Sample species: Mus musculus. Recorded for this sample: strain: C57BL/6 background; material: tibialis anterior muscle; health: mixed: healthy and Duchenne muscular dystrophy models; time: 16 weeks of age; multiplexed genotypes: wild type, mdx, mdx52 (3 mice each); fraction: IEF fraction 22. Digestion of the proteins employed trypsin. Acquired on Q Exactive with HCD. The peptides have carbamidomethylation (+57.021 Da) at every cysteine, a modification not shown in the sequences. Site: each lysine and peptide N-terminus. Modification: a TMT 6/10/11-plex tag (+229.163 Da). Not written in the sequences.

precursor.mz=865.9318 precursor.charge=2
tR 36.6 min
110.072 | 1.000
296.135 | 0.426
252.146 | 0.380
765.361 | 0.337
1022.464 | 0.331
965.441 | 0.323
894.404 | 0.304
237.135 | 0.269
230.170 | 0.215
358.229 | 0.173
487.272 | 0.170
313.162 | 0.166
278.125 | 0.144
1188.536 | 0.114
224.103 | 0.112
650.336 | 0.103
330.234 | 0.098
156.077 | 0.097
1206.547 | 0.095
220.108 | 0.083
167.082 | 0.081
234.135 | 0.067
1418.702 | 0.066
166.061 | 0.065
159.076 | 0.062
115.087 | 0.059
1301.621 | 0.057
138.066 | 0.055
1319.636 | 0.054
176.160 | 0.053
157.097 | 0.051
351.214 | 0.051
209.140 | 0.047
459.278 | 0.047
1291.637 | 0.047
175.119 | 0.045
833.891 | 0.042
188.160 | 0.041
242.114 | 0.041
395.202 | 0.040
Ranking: {"QEYDEAGPSIVHR[Deamidated]": "90%"}
Mods: citrullination on R13; Formula: C72[13C]4H116N19[15N]O26; Calculated monoisotopic mass: 1729.8474 Da; Mass error: +0.9 ppm; Share of listed intensity explained: 78%; Bond coverage: 10 of 12; Precursor neutral mass: 1729.849 Da; Stretches of unproven order: P8-S9, H12-R13
Fragment assignments: immonium H = 110.07 | y1-NH3 = 159.08 | int(VH-CO) = 209.14 | int(GPS-H2O) = 224.10 | whole tag = 230.17 | int(VH) = 237.14 | int(GPS) = 242.11 | y2-NH3 = 296.14 | y2 = 313.16 | a1 = 330.23 | b1 = 358.23 | y3-NH3 = 395.20 | a2 = 459.28 | b2 = 487.27 | b3 = 650.34 | b4 = 765.36 | b5 = 894.40 | b6 = 965.44 | b7 = 1022.46 | b9-H2O = 1188.54 | b9 = 1206.55 | a10 = 1291.64 | b10-H2O = 1301.62 | b10 = 1319.64 | b11 = 1418.70